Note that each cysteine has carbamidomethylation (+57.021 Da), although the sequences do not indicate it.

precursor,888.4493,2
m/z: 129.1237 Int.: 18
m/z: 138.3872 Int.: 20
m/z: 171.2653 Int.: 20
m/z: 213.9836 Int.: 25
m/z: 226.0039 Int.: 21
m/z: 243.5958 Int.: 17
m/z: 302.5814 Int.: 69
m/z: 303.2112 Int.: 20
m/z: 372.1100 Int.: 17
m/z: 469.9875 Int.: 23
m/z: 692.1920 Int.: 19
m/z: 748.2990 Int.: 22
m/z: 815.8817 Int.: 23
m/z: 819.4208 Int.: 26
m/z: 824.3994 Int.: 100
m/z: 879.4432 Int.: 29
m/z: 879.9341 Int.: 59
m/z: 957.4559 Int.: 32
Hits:
  GSRPAHHVDASGSVDRK (about even)
Observed mass: 1774.884 Da
Peaks accounted for: 303.2112 (y(2)), 819.4208 (y(8)), 879.4432 (prec-H2O(2+)), 879.9341 (prec-NH3(2+)), 957.4559 (b(9))

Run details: The sample comes from Aspergillus brasiliensis CBS 101740. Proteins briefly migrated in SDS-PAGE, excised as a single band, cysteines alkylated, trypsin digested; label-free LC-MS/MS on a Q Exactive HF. The sample: strain: CBS 101740; material: conidia; treatment: untreated control; dose: 0 J/cm2. The peptides come from proteins digested with trypsin. Which instrument? Q Exactive HF.